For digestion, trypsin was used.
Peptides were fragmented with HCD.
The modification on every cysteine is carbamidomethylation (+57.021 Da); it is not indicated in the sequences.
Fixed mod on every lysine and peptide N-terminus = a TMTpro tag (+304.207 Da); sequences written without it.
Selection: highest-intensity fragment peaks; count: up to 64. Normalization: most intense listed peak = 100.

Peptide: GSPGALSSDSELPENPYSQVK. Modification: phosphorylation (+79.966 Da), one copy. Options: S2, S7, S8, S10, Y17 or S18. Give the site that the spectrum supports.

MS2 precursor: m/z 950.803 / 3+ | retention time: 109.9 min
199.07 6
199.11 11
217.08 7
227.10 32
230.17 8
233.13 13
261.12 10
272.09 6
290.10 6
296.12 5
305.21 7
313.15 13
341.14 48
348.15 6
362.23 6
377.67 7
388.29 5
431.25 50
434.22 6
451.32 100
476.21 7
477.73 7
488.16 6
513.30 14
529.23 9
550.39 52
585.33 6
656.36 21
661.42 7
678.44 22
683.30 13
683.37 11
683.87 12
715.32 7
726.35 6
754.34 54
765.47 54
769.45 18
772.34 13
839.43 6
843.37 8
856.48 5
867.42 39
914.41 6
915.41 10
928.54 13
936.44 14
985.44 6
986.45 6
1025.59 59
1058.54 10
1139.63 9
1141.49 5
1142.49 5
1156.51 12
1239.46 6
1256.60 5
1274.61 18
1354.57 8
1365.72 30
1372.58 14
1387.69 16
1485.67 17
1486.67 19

S2, not S7, is consistent with b4 at 683.30, b5 at 754.34 and b6 at 867.42. Compatible with b4 at 683.30, b5 at 754.34 and b6 at 867.42: S2. Not compatible: S8. Judged by b4 at 683.30, b5 at 754.34 and b6 at 867.42, the fit is to S2 and not to S10. With the modification at S2, the peptide reads GS[+79.9663]PGALSSDSELPENPYSQVK.

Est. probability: 99%
Ion assignments: [(199.07, "int(SE-H2O)"), (199.11, "int(PE-CO)"), (217.08, "int(SE)"), (227.10, "int(PE)"), (233.13, "int(PY-CO)"), (261.12, "int(PY)"), (272.09, "int(SSD-H2O)"), (290.10, "int(SSD)"), (305.21, "intact tag"), (341.14, "int(PEN)"), (348.15, "int(PYS)"), (362.23, "b1"), (431.25, "b2-H3PO4"), (451.32, "y1"), (476.21, "int(PYSQ)"), (513.30, "y6 2+"), (529.23, "b2"), (550.39, "y2"), (585.33, "b4-H3PO4"), (656.36, "b5-H3PO4"), (661.42, "y3-NH3"), (678.44, "y3"), (683.30, "b4"), (683.37, "y9 2+"), (683.87, "y9 2+ iso1"), (726.35, "a5"), (754.34, "b5"), (765.47, "y4"), (769.45, "b6-H3PO4"), (839.43, "y12-NH3 2+"), (856.48, "b7-H3PO4"), (867.42, "b6"), (928.54, "y5"), (936.44, "b7-H2O"), (1025.59, "y6"), (1058.54, "b9-H3PO4"), (1139.63, "y7"), (1156.51, "b9"), (1274.61, "b11-H3PO4"), (1354.57, "b11-H2O"), (1365.72, "y9"), (1372.58, "b11"), (1387.69, "b12-H3PO4"), (1485.67, "b12"), (1486.67, "b12 iso1")]